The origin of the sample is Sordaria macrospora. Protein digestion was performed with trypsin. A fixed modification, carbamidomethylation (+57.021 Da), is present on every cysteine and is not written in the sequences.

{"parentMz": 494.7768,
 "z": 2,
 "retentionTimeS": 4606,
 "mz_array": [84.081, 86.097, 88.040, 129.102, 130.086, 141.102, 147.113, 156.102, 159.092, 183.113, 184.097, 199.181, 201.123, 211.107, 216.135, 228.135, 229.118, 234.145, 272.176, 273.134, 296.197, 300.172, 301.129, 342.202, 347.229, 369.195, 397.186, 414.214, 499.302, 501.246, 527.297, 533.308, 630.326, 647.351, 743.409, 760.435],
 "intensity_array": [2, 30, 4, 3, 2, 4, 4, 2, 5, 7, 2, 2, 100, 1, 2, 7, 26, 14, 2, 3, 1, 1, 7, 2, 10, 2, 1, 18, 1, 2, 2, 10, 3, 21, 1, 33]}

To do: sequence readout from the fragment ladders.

Neutral mass 987.539 Da (precursor m/z 494.7768, 2+).

y ladder from the C-terminus, baseline water + proton = 19.018:
y1 147.113: +128.095 = K
y2 234.145: +87.032 = S
y3 347.229: +113.084 = L/I
y4 533.308: +186.079 = W
y5 647.351: +114.043 = N
y6 760.435: +113.084 = L/I
End of the y ladder to MH+: 228.11 = possibly D + L/I, or E + V, or M + P (order not shown)

Reading the b ions from the N-terminus, with a proton (1.007) as the start:
b2 229.118: +228.111 = possibly D + L/I, or E + V, or M + P (order not shown)
b3 342.202: +113.084 = L/I

The steps fix [gap 228.111]LNWLSK, where a mass stands for residues that they leave open. L = Leu or Ile.

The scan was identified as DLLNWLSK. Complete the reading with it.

The gap of 228.111 is DL, calculated 228.111.
Peptide mass: 987.539 Da (calculated).

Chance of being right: 0.99
Peak annotations: K-NH3 immonium (84.08), L/I immonium (86.10), a1 (88.04), y1-H2O (129.10), y1-NH3 (130.09), y1 (147.11), W immonium (159.09), a2 (201.12), b2-H2O (211.11), y2-H2O (216.14), int LN (228.14), b2 (229.12), y2 (234.15), int WL-CO (272.18), int NW-CO (273.13), int WL (300.17), int NW (301.13), b3 (342.20), y3 (347.23), int LNW (414.21), int NWLS (501.25), int LLNW (527.30), y4 (533.31), y5-NH3 (630.33), y5 (647.35), y6-NH3 (743.41), y6 (760.44)